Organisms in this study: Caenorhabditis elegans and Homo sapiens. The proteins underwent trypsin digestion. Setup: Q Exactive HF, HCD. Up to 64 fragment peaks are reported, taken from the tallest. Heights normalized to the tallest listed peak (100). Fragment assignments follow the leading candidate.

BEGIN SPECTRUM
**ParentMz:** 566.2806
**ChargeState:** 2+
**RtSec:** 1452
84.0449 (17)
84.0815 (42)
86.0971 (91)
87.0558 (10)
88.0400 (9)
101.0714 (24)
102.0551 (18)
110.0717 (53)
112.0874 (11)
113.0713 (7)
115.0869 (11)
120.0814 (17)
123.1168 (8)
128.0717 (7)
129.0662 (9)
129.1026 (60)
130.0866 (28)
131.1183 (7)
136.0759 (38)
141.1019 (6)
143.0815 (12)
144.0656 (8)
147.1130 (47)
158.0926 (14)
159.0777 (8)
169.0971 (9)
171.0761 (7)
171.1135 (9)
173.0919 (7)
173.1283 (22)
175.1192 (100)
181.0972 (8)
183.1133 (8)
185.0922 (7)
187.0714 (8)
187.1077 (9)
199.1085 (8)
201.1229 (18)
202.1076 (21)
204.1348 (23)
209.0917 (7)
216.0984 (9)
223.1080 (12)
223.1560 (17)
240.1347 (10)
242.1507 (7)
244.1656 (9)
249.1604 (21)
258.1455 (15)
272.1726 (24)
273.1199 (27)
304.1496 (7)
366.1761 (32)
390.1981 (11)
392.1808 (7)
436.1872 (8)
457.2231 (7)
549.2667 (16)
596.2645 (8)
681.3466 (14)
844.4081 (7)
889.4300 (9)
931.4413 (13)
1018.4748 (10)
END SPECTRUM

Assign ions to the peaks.
| m/z | ion |
|---|---|
| 147.1130 | y1 +K |
| 681.3466 | y7 |
| 844.4081 | y8 +Y |
| 931.4413 | y9 +S |
| 1018.4748 | y10 +S |
| 201.1229 | b2 +LS |
| 129.1026 | y1-18 |
| 130.0866 | y1-17 |
| 457.2231 | y9-18^2 |
| 183.1133 | b2-18 |
| 173.1283 | a2 |
| 84.0815 | Imm-K-17 |
| 86.0971 | Imm-L/I |
| 136.0759 | Imm-Y |

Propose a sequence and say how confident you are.
LSSYSATSSTK
Chance of being right: 99%